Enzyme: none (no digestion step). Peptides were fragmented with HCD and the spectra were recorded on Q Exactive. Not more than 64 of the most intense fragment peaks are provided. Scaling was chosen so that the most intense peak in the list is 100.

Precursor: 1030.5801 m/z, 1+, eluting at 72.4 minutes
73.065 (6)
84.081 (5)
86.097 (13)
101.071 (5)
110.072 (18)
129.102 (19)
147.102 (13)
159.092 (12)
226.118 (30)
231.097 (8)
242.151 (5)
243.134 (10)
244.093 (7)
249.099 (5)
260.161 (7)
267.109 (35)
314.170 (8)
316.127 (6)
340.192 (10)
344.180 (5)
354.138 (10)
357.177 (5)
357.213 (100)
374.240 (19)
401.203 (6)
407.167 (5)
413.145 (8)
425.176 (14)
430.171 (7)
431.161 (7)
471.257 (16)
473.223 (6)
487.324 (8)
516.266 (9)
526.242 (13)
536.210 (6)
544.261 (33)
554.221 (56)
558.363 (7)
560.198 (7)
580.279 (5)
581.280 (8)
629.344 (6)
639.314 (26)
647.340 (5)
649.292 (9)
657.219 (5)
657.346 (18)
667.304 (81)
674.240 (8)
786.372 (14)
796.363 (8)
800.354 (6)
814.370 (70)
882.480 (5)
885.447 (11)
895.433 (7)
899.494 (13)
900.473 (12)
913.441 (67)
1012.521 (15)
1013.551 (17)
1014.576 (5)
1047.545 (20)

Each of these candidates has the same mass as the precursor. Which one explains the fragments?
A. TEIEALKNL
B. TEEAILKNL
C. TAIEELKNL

A. b and y ions with a match: 8 for A, 6 for B and 5 for C.

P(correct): 99%
Annotation: K-NH3 immonium = 84.081, L/I immonium = 86.097, b(2)+ = 231.097, b(3)+ = 344.180, y(3)+ = 374.240, b(4)+ = 473.223, y(4)+ = 487.324, a(5)+ = 516.266, b(5)+ = 544.261, y(5)+ = 558.363, b(6)+ = 657.346, precursor-NH3+ = 1013.551